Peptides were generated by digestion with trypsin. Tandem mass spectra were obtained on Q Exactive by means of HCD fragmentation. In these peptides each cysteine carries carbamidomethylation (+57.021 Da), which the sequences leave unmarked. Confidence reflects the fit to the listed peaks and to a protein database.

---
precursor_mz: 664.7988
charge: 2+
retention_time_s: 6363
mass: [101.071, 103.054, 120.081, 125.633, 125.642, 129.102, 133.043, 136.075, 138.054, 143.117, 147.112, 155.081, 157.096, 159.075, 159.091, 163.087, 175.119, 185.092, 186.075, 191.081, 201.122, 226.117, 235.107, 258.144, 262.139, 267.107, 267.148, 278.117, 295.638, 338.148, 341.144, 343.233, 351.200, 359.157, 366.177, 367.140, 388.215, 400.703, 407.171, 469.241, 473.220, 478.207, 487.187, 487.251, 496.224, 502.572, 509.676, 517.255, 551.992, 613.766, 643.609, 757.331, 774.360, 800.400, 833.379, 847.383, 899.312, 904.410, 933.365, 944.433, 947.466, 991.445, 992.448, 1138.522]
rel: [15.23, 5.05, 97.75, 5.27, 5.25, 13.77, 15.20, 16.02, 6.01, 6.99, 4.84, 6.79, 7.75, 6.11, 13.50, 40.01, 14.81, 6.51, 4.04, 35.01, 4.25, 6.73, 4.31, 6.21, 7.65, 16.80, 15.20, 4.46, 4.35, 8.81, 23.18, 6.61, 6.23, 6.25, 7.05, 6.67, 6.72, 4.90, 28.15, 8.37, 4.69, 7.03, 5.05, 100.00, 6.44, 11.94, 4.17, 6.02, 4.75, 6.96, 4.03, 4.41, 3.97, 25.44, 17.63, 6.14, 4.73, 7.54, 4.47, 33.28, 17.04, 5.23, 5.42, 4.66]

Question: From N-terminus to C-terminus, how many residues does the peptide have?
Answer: It contains 12 residues.

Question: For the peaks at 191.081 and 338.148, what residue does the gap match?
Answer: That is a gap of 147.067, so it matches phenylalanine (F) (residue mass 147.068).

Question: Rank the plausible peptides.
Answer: [Carbamyl]-FFSASCVPGADK
Estimated probability: 0.90

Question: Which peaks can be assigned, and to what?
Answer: immonium F (120.08), y(1)-H2O (129.10), immonium C(cam) (133.04), y(1) (147.11), int PG (155.08), int SA (159.08), a(1) (163.09), b(1) (191.08), int PGA (226.12), int FS (235.11), y(2) (262.14), b(2) (338.15), int PGAD (341.14), b(3)-H2O (407.17), y(5)-H2O (469.24), b(4)-H2O (478.21), y(5) (487.25), b(4) (496.22), y(8) (833.38), y(9) (904.41), y(10) (991.45), y(10) isotope (992.45), y(11) (1138.52)

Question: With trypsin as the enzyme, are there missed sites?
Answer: Missed sites: 0.

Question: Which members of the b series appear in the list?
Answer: b1, b2 and b4.

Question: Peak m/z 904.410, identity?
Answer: m/z 904.410 is identified as y(9), representing the last 9 residues (ASCVPGADK), charge 1+.